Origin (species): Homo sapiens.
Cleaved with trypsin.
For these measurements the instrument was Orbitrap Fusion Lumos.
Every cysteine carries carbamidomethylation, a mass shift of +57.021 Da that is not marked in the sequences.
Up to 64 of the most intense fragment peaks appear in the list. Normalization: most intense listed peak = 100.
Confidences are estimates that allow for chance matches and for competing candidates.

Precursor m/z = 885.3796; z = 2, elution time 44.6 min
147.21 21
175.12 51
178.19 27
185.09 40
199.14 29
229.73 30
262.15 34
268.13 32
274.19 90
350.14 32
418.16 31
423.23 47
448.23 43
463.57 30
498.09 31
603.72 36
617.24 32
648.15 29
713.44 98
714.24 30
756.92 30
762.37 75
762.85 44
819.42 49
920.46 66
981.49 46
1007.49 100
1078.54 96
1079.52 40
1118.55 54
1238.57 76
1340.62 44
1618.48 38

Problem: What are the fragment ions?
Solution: 175.12 [y1 +R] | 262.15 [y2 +S] | 448.23 [y3 +W] | 819.42 [y7] | 920.46 [y8 +T] | 1007.49 [y9 +S] | 1078.54 [y10 +A] | 1238.57 [y11 +C] | 762.37 [y14(2+) +PST]

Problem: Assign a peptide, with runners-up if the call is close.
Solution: {"MDPSTCASTGSVQWSR": "firm, 99%"}

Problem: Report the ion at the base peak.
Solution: m/z 1007.49 = y9; the last 9 residues (STGSVQWSR), charge 1+.

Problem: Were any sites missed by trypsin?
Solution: Missed cleavages: none.

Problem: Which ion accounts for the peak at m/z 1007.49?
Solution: m/z 1007.49, ion y9, the last 9 residues (STGSVQWSR), charge 1+.